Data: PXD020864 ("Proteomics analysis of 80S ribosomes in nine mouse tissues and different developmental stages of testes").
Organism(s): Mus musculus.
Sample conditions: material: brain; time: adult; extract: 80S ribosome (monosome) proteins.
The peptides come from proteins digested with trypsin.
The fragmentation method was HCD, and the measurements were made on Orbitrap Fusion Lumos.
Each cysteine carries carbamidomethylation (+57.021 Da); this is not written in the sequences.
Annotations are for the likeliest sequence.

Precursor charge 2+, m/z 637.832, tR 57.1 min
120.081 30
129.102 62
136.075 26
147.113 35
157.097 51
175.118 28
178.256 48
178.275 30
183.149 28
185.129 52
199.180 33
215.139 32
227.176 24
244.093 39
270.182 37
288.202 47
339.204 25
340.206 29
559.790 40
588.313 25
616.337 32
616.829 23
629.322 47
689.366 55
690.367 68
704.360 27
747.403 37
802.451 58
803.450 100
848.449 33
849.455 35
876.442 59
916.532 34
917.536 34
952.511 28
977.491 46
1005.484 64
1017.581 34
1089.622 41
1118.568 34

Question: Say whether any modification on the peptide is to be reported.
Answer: No modifications to list.

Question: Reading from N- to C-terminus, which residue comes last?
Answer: R, that is, arginine.

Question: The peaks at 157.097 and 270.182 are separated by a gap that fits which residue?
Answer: Taking the difference yields 113.085, in agreement with leucine or isoleucine (L/I), residue mass 113.084.

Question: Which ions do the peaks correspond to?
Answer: 175.118 [y1], 288.202 [y2], 689.366 [y6], 1005.484 [y8], 1118.568 [y9], 559.790 [y9++], 157.097 [b2], 270.182 [b3], 129.102 [a2], 629.322 [parent-NH3++]

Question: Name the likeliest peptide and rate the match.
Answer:
  GVIRCNGETLR, probability 0.85

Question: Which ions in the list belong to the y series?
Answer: y1, y2, y6, y8 and y9.

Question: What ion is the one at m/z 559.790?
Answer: m/z: 559.790 | Ion: y9++ | Description: the last 9 residues (IRCNGETLR), charge 2+

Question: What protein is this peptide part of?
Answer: Sp110 nuclear body protein (Sp110, Q8BVK9), residues 414 to 424.